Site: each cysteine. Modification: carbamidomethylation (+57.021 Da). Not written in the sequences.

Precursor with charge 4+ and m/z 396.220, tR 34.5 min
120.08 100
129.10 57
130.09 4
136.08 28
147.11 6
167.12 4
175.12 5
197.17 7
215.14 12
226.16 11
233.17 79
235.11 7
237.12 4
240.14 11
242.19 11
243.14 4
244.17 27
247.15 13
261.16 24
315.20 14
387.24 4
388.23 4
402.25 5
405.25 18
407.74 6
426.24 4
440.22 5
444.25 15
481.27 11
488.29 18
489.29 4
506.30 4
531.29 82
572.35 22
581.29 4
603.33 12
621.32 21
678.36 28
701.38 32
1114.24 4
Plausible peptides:
1. KIYTDFIEKEAPK | 99%
Modified residues: none; Chemical formula: C74H116N16O22; Calculated monoisotopic mass: 1580.8450 Da; Cleavages seen: 11 of 12; From protein: Regulator of G-protein signaling 2 (RGS2, P41220); Location: 134-146; Protein's organism: Homo sapiens; Measured neutral mass: 1580.851 Da; Order not shown by the fragments: K1-I2
Explained peaks: 120.08 imm(F), 129.10 y1-H2O, 130.09 y1-NH3, 136.08 imm(Y), 147.11 y1, 215.14 IE-CO internal, 226.16 y2-H2O, 233.17 FI-CO internal, 242.19 b2, 243.14 IE internal, 244.17 y2, 261.16 FI internal, 315.20 y3, 387.24 b3-H2O, 388.23 b3-NH3, 405.25 b3, 407.74 y7²⁺, 426.24 y4-H2O, 444.25 y4, 481.27 y8²⁺, 488.29 b4-H2O, 506.30 b4, 572.35 y5, 621.32 b5, 701.38 y6

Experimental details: Organism: Homo sapiens. Proteolysis was carried out with trypsin. Spectra were acquired by HCD fragmentation.